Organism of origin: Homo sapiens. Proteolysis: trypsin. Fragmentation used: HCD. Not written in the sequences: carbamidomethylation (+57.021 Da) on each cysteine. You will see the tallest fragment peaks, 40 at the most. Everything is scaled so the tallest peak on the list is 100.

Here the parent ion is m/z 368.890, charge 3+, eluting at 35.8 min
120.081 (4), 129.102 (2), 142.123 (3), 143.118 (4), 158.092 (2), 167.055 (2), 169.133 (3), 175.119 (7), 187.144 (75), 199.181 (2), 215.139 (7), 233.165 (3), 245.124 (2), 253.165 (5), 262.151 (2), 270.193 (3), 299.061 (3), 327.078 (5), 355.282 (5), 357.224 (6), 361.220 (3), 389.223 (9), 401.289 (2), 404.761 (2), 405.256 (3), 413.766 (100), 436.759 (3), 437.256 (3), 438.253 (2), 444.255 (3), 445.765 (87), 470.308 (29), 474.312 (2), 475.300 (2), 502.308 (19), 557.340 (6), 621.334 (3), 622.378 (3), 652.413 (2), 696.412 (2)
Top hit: TLIRIM(ox)VSR
Reliability: high, 99%
Next best: n/a
PTMs: oxidation on M6; Formula: C47H89N15O13S; Share of listed intensity explained: 85%; Backbone bonds with an ion: 7 of 8; Order not shown by the fragments: I5-M6
Peaks accounted for:
y1 175.119
y2 262.151
y3 361.220
y5 621.334
y6(2+) 389.223
y7(2+) 445.765
y8(2+) 502.308
b2 215.139
y1-NH3 158.092
y2-NH3 245.124
y4-CH4SO 444.255
y5-CH4SO 557.340
y6-CH4SO(2+) 357.224
y7-CH4SO(2+) 413.766
y7-H2O(2+) 436.759
y7-NH3(2+) 437.256
y8-CH4SO(2+) 470.308
a2 187.144
internal IR 270.193